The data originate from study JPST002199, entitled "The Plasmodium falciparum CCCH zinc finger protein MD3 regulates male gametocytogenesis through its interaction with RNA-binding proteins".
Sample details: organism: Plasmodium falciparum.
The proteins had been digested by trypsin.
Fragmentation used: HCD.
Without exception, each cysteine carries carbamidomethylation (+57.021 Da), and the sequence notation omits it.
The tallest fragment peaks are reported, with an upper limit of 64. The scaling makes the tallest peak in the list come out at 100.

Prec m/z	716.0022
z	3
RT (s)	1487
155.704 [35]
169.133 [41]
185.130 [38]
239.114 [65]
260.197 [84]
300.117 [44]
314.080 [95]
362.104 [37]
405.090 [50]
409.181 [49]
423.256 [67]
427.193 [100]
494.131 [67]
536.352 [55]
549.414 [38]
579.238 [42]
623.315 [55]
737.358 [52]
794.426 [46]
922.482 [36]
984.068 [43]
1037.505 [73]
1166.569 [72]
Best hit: THSTPVNNEEDQEELYIK
Est. probability: 99%
Mods: none
Elemental formula: C91H140N24O36
Theoretical neutral mass: 2144.9862 Da
Mass error: -0.7 ppm
Order not fixed by the main ion series: T1-H2, S3-T4, P5-V6, N8-E9, I17-K18
Fragment ions: 427.193 -> b4, 260.197 -> y2, 1037.505 -> y8, 1166.569 -> y9, 423.256 -> y3, 239.114 -> b2, 623.315 -> b6, 536.352 -> y4, 737.358 -> b7, 409.181 -> b4-18, 794.426 -> y6, 922.482 -> y7